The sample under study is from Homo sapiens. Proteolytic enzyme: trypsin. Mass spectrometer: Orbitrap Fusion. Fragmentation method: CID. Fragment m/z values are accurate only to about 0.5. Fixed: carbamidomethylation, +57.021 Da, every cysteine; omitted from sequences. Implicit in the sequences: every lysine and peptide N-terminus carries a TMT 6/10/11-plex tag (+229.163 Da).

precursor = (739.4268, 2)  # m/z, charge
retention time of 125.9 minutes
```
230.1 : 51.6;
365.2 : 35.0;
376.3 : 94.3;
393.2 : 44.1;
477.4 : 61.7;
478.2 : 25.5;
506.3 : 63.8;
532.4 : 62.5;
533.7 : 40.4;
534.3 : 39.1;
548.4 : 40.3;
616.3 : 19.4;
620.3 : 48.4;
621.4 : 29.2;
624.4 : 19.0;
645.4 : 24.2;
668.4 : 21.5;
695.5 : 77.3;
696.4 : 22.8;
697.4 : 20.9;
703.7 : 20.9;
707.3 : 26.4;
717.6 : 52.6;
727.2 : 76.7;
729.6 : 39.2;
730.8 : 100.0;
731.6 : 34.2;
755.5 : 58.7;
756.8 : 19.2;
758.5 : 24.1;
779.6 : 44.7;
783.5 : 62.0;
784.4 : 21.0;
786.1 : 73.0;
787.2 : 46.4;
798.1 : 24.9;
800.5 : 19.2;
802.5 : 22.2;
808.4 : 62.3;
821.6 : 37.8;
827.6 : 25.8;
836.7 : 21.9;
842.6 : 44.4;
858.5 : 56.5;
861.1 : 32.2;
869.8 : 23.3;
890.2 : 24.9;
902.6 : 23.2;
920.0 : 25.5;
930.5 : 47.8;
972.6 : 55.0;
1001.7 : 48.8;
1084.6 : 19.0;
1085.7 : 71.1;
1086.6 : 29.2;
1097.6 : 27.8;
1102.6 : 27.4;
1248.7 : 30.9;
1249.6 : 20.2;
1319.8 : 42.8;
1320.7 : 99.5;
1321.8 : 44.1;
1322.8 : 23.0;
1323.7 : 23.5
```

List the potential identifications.
YLNYFATK
Confidence in the match: 99%

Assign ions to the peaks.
{"precursor-18^2": 730.8, "y1": 376.3, "y4": 695.5, "y7": 1085.7, "b2": 506.3, "b4": 783.5, "y2": 477.4, "y5": 858.5, "y6": 972.6, "b6": 1001.7, "b3": 620.3, "b5": 930.5, "b1": 393.2, "y3": 548.4, "a1": 365.2, "y7 iso1": 1086.6, "b7": 1102.6, "y2 iso1": 478.2, "a5": 902.6, "y4 iso1": 696.4, "b4 iso1": 784.4, "b7-18": 1084.6}

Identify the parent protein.
Netrin receptor UNC5C (UNC5C, O95185), residues 878 to 885 (shared; other genes: 1).